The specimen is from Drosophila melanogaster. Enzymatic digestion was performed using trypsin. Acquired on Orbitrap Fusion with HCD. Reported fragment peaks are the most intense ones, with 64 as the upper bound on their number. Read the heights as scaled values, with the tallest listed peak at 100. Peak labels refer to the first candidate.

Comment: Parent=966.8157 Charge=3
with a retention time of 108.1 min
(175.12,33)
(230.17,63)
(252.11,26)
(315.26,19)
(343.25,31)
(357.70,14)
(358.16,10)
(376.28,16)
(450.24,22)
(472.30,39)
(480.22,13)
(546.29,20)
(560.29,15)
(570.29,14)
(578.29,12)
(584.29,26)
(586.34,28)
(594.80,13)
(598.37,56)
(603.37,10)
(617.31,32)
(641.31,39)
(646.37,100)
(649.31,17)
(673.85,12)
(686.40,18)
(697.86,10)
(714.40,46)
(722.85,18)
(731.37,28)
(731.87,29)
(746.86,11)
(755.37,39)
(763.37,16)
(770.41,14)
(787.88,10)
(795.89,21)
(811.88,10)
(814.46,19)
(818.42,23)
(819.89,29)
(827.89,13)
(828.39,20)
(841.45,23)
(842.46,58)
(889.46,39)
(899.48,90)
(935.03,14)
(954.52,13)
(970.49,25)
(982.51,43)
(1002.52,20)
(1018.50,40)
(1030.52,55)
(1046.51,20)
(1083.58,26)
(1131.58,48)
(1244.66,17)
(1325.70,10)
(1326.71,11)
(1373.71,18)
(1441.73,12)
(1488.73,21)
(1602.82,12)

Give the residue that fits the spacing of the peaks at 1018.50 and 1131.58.
Spacing 113.08 -> leucine or isoleucine (L/I), residue mass 113.08.

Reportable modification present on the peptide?
Yes. Modification list: a TMT 6/10/11-plex tag on the N-terminus and oxidation on M7.

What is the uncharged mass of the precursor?
2897.425 Da = 3 × (m/z − 1.00728).

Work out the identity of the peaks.
y1 +R 175.12; y6 646.37; y8 +GD 818.42; y9 +A 889.46; y10 +E 1018.50; y11 +I 1131.58; y12 +I 1244.66; y13 +E 1373.71; y14 +D 1488.73; b1 +(tmt)-I 343.25; b2 +E 472.30; b3 +N 586.34; b4 +Q 714.40; b5 +Q 842.46; b6 +G 899.48; b7 +M(ox) 1046.51; b9^2 +HN 649.31; b11^2 +LD 763.37; b12^2 +E 827.89; b7-64 982.51; a1 315.26; a4 686.40; a5 814.46; internal HN 252.11; internal LDE 358.16; internal HNLD 480.22; intact tag 230.17; b12^2 iso1 828.39

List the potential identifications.
(tmt)-IENQQGM(ox)HNLDEIIEAGDGIMVAR (0.98)

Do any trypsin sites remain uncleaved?
No, none.

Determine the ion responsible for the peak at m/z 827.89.
m/z 827.89 is b12^2: the first 12 residues (IENQQGMHNLDE), charge 2+.

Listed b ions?
b1, b2, b3, b4, b5, b6, b7, b9, b11 and b12.